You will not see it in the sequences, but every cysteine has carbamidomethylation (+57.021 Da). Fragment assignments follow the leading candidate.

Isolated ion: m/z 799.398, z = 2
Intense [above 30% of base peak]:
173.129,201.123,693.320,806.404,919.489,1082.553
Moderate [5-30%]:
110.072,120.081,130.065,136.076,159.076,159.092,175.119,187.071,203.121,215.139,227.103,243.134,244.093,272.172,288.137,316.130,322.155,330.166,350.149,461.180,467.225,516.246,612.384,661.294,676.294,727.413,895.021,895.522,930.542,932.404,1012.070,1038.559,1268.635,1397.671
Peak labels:
- y1 +R, 175.119
- y3 +YE, 467.225
- y5 +PE, 693.320
- y6 +L, 806.404
- y7 +L, 919.489
- y8 +Y, 1082.553
- y9 +W, 1268.635
- y10 +E, 1397.671
- b2 +SL, 201.123
- b3 +E, 330.166
- b4 +W, 516.246
- y5-NH3, 676.294
- b5-H2O, 661.294
- a2, 173.129
- internal-LE-CO, 215.139
- internal-PE, 227.103
- internal-LE, 243.134
- internal-EW, 316.130
- internal-WY-CO, 322.155
- internal-WY, 350.149
- imm Y, 136.076
- imm W, 159.092
ID: SLEWYLLPEYER
Estimated probability: 0.99
Calculated mass: 1596.7824 Da
Matched intensity: 76%
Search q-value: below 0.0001
Protein match: Coproheme decarboxylase (chdC, Q0RNY3)
Position in protein: 144-155
Residues the ladder does not order: S1-L2, P8-E9, Y10-E11

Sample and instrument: Sampled organism(s): Frankia alni ACN14a. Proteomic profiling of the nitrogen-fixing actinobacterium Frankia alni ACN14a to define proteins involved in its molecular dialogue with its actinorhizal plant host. Recorded for this sample: strain: ACN14a. Protease for the digest: trypsin. The data come from Q Exactive.